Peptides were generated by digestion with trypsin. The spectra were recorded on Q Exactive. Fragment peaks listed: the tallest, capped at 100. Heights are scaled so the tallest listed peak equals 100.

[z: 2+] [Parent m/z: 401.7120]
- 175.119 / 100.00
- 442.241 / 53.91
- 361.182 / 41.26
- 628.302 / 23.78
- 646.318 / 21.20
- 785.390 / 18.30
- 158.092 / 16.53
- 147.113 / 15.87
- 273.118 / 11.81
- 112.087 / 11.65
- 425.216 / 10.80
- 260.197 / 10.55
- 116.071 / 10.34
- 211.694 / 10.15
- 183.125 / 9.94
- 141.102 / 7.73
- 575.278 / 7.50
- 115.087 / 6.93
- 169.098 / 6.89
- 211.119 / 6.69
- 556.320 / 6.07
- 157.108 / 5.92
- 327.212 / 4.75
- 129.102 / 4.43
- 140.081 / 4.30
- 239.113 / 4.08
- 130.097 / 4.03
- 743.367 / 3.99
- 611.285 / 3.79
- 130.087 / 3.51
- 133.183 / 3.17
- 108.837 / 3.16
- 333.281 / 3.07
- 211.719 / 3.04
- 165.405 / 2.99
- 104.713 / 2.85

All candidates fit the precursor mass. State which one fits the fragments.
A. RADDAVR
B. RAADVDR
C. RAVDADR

C (RAVDADR). Match counts for b and y ions: 4 for A, 4 for B and 7 for C.

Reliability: 0.99
Matched peaks: 112.087 = imm(R-NH3) | 157.108 = y1-H2O | 158.092 = y1-NH3 | 175.119 = y1 | 211.119 = b2-NH3 | 273.118 = y2-NH3 | 327.212 = b3 | 361.182 = y3 | 425.216 = b4-NH3 | 442.241 = b4 | 575.278 = y5 | 628.302 = b6 | 646.318 = y6